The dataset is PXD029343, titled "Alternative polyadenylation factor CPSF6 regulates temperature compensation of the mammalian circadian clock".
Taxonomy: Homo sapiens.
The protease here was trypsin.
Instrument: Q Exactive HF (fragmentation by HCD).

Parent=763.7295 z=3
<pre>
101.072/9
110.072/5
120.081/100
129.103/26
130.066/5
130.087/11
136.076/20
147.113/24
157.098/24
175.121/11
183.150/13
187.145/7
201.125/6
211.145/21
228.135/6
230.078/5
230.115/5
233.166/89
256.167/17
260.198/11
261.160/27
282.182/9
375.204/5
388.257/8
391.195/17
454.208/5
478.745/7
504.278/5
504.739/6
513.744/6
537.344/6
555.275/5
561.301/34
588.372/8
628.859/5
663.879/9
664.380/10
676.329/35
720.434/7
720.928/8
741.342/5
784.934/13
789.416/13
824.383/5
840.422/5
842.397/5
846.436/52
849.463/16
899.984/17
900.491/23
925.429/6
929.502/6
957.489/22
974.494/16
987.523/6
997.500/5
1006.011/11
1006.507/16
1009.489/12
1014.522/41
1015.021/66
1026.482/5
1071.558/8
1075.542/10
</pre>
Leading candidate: FLNDTEELAVARPEDTVGALK via the M+1 peak (0.45); else FLN[Deamidated]DTEELAVARPEDTVGALK (0.45)
A deamidated peptide is hard to tell from a heavier isotope of the unmodified one.
Precursor neutral mass: 2288.167 Da (M+1 peak)
Explained peaks for the first candidate: immonium F = 120.081; a2 = 233.166; y19^2 iso1 = 1015.021; y19^2 = 1014.522; b2 = 261.160; y1-H2O = 129.103; y1 = 147.113; int(VG) = 157.098; y17^2 iso1 = 900.491; y18^2 = 957.489; y17^2 = 899.984; y16^2 = 849.463; b19-H2O^2 iso1 = 1006.507; y15^2 = 784.934; b19-H2O^2 = 1006.011; y1-NH3 = 130.087; y2 = 260.198; y13^2 iso1 = 664.380; y13^2 = 663.879; b20^2 = 1071.558; y4 = 388.257; y6 = 588.372; int(LN) = 228.135; y9 = 929.502; int(TV) = 201.125; b15-NH3^2 = 842.397; int(ND) = 230.078; b3 = 375.204